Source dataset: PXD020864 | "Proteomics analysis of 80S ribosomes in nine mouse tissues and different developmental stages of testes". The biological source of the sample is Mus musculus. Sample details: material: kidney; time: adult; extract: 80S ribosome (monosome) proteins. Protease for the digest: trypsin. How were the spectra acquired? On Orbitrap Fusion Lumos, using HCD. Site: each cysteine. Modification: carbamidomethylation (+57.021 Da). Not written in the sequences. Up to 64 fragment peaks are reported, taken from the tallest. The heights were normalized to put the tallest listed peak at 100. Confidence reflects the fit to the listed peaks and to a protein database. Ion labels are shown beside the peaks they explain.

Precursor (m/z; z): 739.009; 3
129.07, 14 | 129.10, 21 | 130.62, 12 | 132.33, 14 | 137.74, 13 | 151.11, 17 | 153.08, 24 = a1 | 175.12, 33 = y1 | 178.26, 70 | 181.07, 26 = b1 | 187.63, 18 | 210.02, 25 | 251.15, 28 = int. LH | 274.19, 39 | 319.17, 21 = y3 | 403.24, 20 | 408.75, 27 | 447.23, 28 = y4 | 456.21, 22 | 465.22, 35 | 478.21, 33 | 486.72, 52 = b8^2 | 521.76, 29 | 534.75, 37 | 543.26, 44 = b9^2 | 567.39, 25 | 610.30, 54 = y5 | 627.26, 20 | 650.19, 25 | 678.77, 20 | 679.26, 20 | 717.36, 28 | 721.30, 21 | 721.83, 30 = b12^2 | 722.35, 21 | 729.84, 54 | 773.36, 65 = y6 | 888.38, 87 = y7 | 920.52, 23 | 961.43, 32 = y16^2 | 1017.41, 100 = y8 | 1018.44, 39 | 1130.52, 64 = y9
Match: (+43.01)-HLHSTHSELLEDYYQSGR
Conf.: uncertain
Neutral mass: 2214.005 Da